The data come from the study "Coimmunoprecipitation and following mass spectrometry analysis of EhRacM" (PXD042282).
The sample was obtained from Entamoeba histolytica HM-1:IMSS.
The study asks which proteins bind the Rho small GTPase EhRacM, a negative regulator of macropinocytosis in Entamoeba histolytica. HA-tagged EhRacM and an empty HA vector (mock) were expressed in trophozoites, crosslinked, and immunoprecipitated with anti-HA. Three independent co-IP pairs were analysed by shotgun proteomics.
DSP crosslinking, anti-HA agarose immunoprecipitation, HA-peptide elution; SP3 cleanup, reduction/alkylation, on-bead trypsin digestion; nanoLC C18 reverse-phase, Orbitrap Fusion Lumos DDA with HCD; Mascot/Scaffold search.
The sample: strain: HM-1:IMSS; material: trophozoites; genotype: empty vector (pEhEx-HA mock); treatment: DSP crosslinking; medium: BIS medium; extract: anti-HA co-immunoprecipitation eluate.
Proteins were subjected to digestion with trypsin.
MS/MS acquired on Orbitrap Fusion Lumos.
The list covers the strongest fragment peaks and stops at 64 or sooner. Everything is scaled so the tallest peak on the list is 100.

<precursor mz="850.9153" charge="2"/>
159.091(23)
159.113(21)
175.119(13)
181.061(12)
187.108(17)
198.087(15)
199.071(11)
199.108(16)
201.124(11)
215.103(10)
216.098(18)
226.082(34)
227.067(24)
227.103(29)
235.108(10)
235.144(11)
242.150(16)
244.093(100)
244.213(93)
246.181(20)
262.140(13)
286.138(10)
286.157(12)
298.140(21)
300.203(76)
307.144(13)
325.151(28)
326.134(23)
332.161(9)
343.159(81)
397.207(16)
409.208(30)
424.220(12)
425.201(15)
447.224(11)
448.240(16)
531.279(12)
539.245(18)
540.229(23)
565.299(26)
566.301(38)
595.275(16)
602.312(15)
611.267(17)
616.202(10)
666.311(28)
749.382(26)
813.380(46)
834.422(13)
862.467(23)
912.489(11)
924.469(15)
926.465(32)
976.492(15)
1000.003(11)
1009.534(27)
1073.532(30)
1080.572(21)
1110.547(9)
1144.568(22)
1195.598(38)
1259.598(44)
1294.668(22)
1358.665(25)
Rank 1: QDVVDAFLFAM(ox)SDVK
P(correct): 99%
Modified residues: oxidation on M11
Bonds covered: 11 of 14
Residues whose order the peaks leave open: Q1-D2, S12-D13, V14-K15
Explained peaks: 187.108 internal-DV-CO | 215.103 internal-DV | 216.098 a2 | 226.082 b2-H2O | 227.067 b2-NH3 | 244.093 b2 | 246.181 y2 | 286.138 internal-VDA | 325.151 b3-H2O | 326.134 b3-NH3 | 343.159 b3 | 424.220 b4-H2O | 425.201 b4-NH3 | 447.224 internal-DAFL | 448.240 y4 | 531.279 y5-CH4SO | 539.245 b5-H2O | 540.229 b5-NH3 | 595.275 y5 | 602.312 y6-CH4SO | 611.267 b6-NH3 | 666.311 y6 | 749.382 y7-CH4SO | 813.380 y7 | 862.467 y8-CH4SO | 926.465 y8 | 1009.534 y9-CH4SO | 1073.532 y9 | 1080.572 y10-CH4SO | 1144.568 y10 | 1195.598 y11-CH4SO | 1259.598 y11 | 1294.668 y12-CH4SO | 1358.665 y12